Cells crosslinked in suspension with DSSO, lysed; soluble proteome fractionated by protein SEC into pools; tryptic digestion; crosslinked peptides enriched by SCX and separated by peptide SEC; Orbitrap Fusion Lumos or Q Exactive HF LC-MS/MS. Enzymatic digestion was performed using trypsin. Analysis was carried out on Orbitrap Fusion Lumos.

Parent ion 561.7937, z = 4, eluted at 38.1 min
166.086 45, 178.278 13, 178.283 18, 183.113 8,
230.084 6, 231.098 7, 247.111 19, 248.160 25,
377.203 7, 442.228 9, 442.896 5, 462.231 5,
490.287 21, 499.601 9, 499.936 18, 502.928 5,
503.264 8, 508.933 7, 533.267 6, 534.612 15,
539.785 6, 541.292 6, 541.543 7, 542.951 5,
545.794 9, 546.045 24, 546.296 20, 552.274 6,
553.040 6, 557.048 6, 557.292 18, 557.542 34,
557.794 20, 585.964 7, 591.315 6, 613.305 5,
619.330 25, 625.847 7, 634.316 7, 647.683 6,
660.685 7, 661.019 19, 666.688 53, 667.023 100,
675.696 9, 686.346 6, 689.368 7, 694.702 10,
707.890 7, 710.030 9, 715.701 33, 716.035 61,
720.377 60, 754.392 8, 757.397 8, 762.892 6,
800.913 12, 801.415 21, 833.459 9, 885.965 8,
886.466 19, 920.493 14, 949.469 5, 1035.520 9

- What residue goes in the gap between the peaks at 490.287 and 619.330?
  A residue mass of 129.043, that of glutamate (E), matches the observed gap of 129.043.

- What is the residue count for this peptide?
  21 residues long.

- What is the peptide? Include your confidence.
  VM[Oxidation]GGIGISHNKVDSLTEIETK (confidence 99%)

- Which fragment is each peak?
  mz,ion
248.16,y2
377.20,y3
490.29,y4
619.33,y5
720.38,y6
833.46,y7
920.49,y8
1035.52,y9
757.40,y13^2
800.91,y14^2
885.97,y16^2
647.68,y18^3
666.69,y19^3
715.70,y20^3
247.11,b2
442.23,b13^3
762.89,b15^2
508.93,b15^3
183.11,b2-64
545.79,precursor-64^4
557.29,precursor-18^4
557.54,precursor-17^4
546.05,precursor-64^4 isotope
546.30,precursor-64^4 2nd isotope
557.79,precursor-17^4 isotope
667.02,y19^3 isotope
716.04,y20^3 isotope
801.42,y14^2 isotope

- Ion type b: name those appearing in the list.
  b2, b13 and b15.